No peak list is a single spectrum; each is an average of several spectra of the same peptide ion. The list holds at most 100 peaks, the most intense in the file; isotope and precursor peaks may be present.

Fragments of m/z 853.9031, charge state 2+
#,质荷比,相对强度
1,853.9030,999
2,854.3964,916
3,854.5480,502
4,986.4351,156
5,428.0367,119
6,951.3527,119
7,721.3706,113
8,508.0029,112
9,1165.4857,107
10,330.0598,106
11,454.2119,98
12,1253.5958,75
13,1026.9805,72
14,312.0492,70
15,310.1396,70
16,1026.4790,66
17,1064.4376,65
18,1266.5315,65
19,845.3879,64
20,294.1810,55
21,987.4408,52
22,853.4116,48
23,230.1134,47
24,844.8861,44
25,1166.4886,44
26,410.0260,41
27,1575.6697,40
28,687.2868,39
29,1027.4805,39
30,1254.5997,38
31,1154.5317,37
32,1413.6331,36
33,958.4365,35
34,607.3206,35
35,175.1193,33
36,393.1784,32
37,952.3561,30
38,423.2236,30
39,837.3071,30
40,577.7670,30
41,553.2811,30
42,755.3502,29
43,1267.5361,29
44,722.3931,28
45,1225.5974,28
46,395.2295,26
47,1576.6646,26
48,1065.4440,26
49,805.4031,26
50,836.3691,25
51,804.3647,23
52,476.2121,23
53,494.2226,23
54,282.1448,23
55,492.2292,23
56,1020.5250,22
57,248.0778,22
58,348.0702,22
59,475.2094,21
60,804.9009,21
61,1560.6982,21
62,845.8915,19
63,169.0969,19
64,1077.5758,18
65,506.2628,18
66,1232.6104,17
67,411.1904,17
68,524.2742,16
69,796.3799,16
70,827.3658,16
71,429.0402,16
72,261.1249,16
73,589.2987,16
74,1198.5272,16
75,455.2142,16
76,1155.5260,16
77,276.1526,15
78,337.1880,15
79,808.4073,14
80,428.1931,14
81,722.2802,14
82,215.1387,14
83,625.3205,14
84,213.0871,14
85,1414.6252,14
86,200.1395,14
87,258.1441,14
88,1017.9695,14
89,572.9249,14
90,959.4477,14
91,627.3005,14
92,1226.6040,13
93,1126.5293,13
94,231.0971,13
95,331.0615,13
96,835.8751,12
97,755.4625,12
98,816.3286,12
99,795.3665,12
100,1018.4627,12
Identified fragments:
m/z 294.1810: y2 +FK
m/z 454.2119: y3 +C[+57.0215]
m/z 553.2811: y4 +V
m/z 721.3706: y6 +PA
m/z 1020.5250: y9 +EGI
m/z 1232.6104: y11 +PD
m/z 475.2094: b4
m/z 687.2868: b6 +PD
m/z 816.3286: b7 +E
m/z 986.4351: b9 +GI
m/z 1154.5317: b11 +PA
m/z 577.7670: b11++
m/z 1253.5958: b12 +V
m/z 627.3005: b12++
m/z 1413.6331: b13 +C[+57.0215]
m/z 1560.6982: b14 +F
m/z 958.4365: a9
m/z 1126.5293: a11
m/z 1225.5974: a12
m/z 845.3879: parent-NH3++
m/z 853.9030: parent++
m/z 428.1931: internal PAVC[+57.0215]
m/z 455.2142: y3 isotope
m/z 845.8915: parent-NH3++ isotope
m/z 854.3964: parent++ isotope
m/z 959.4477: a9 isotope
m/z 987.4408: b9 isotope
m/z 1155.5260: b11 isotope
m/z 1226.6040: a12 isotope
m/z 1254.5997: b12 isotope
m/z 1414.6252: b13 isotope
Candidate peptides:
- C[+57.0215]TGRPDEGIPAVC[+57.0215]FK [99%]
Mods: carbamidomethylation on C1 and carbamidomethylation on C13
Chemical formula: C72H115N21O23S2
Calculated monoisotopic mass: 1705.7916 Da
Share of listed intensity explained: 52%
Bond coverage: 8 of 14
Residues whose order the peaks leave open: C1-R4, P5-D6, G8-I9, P10-A11

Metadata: Source organism: Escherichia coli. Spectra were acquired by HCD fragmentation.